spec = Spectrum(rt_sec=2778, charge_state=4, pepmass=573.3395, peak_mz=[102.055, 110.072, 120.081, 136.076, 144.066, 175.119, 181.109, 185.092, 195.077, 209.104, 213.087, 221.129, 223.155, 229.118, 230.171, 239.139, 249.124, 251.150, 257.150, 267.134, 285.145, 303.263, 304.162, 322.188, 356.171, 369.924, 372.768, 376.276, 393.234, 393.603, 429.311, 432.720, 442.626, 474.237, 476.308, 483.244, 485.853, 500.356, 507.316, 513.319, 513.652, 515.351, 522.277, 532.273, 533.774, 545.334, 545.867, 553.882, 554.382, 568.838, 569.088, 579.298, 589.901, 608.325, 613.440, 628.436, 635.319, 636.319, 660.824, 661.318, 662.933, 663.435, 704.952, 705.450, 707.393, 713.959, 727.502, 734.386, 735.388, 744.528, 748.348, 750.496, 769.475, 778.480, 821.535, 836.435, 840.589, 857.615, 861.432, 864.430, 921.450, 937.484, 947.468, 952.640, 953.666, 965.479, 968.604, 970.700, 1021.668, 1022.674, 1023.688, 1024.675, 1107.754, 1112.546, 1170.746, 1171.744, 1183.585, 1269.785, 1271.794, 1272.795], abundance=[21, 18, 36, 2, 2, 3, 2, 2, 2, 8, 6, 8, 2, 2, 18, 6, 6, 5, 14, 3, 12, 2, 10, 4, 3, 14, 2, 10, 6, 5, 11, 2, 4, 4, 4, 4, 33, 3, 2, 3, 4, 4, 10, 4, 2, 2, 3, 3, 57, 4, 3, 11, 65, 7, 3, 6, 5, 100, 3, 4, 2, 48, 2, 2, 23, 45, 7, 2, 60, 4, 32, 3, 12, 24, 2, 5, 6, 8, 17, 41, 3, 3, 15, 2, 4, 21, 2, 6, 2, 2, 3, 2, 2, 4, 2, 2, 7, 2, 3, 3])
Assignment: (+229.16)-YEGGVETFAHLIVLRK(+229.16)
ID confidence: almost certain, 99%
Mods: a TMT 6/10/11-plex tag on the N-terminus and a TMT 6/10/11-plex tag on K16
Formula: C101[13C]8H174N24[15N]2O27
Mass error: +1.7 ppm
Intensity explained: 81%
Cleavages seen: 13 of 15
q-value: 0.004
Observed mass: 2289.329 Da
Ion assignments: 376.276 -> y(1), 744.528 -> y(4), 372.768 -> y(4)^2+, 857.615 -> y(5), 429.311 -> y(5)^2+, 970.700 -> y(6), 485.853 -> y(6)^2+, 1107.754 -> y(7), 554.382 -> y(7)^2+, 369.924 -> y(7)^3+, 589.901 -> y(8)^2+, 393.603 -> y(8)^3+, 663.435 -> y(9)^2+, 442.626 -> y(9)^3+, 713.959 -> y(10)^2+, 476.308 -> y(10)^3+, 778.480 -> y(11)^2+, 393.234 -> b(1), 522.277 -> b(2), 579.298 -> b(3), 636.319 -> b(4), 735.388 -> b(5), 864.430 -> b(6), 965.479 -> b(7), 1112.546 -> b(8), 1183.585 -> b(9), 660.824 -> b(10)^2+, 515.351 -> y(2)-NH3, 628.436 -> y(3)-NH3, 727.502 -> y(4)-NH3, 840.589 -> y(5)-NH3, 953.666 -> y(6)-NH3, 545.867 -> y(7)-NH3^2+, 704.952 -> y(10)-H2O^2+, 705.450 -> y(10)-NH3^2+, 769.475 -> y(11)-H2O^2+, 947.468 -> b(7)-H2O, 608.325 -> a(4), 707.393 -> a(5), 836.435 -> a(6), 937.484 -> a(7), 568.838 -> parent-H2O^4+, 569.088 -> parent-NH3^4+, 181.109 -> int AH-CO, 209.104 -> int AH, 221.129 -> int TF-CO, 223.155 -> int HL-CO, 229.118 -> int VE, 249.124 -> int TF, 251.150 -> int HL, 322.188 -> int AHL, 356.171 -> int FAH, 102.055 -> immonium E, 110.072 -> immonium H, 120.081 -> immonium F, 136.076 -> immonium Y, 230.171 -> cleaved tag

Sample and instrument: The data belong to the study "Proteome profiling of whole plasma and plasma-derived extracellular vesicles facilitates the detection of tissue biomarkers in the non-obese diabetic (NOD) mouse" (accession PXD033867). The specimen is from Mus musculus. enzyme=trypsin. Spectra were recorded on Q Exactive HF using HCD fragmentation.